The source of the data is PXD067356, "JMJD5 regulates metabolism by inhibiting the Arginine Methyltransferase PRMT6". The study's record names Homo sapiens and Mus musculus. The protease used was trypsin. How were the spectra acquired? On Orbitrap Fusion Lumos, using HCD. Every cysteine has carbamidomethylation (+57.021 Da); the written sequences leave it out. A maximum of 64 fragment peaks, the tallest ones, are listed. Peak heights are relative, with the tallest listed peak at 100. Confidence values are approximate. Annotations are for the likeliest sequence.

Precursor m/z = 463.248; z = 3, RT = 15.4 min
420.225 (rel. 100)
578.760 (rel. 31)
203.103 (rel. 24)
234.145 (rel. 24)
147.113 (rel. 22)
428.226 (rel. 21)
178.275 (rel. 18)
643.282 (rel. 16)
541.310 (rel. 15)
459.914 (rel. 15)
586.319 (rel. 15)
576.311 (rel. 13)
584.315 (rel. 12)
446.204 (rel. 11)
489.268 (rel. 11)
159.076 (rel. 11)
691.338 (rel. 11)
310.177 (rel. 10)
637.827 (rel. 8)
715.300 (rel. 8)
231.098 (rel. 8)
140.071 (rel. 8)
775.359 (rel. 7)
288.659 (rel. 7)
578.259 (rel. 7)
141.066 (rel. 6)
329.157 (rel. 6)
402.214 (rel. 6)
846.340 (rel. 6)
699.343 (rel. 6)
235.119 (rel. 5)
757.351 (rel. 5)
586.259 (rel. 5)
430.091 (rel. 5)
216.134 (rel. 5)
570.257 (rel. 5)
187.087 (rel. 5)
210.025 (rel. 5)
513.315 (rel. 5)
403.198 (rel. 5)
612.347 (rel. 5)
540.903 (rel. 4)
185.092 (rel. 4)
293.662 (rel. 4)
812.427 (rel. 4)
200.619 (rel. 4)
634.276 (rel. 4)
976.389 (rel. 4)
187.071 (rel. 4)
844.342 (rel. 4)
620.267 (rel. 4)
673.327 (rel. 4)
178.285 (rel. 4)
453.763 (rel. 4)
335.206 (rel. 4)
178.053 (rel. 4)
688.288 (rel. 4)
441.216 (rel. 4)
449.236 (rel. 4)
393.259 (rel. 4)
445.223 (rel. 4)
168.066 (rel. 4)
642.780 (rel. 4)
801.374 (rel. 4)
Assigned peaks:
147.11,y1 +K
576.31,y5
288.66,y5(2+)
691.34,y6 +D
637.83,y11(2+)
584.32,b5
812.43,b7 +LD
673.33,y6-H2O
Best candidate: IERANLDGSERK 0.90
Mods: none
Formula: C56H98N20O21
Monoisotopic mass: 1386.7215 Da
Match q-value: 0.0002
Order not fixed by the main ion series: E2-N5, G8-R11